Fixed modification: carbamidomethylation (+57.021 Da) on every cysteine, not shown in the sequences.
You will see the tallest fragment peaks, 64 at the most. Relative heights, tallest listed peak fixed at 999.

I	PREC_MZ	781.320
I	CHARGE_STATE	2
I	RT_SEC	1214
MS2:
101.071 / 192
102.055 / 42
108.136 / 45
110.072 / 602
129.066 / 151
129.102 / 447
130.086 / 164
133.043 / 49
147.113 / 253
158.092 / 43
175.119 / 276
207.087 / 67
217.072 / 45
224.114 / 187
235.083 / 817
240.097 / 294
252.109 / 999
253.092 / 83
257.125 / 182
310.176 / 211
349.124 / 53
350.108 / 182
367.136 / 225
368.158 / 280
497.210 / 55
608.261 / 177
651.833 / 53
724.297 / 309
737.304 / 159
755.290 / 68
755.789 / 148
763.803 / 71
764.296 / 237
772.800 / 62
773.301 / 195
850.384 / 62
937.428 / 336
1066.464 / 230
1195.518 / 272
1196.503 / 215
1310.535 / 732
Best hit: NHDEESLECLCR
How sure: very likely
Molecular formula: C60H96N20O25S2
Monoisotopic mass: 1560.6297 Da
Precursor neutral mass: 1560.625 Da
Order taken from the database: C9-C11
Marked peaks:
252.109  b2
235.083  b2-NH3
1310.535  y10
110.072  imm. H
937.428  y7
724.297  y11++
175.119  y1
1195.518  y9
1066.464  y8
367.136  b3
224.114  a2
350.108  b3-NH3
608.261  y4
737.304  y5
253.092  internal HD
772.800  precursor-NH3++
850.384  y6
349.124  b3-H2O
133.043  imm. C(cam)
158.092  y1-NH3
102.055  imm. E

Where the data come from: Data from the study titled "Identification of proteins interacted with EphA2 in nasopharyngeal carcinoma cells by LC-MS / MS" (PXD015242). Sample source (organism): Homo sapiens. The sample: strain: 5-8F nasopharyngeal carcinoma cell line; material: cell lysate; health: nasopharyngeal carcinoma; extract: anti-EphA2 co-immunoprecipitate, SDS-PAGE in-gel tryptic digest. Peptides were generated by digestion with trypsin. Acquisition: HCD on Q Exactive.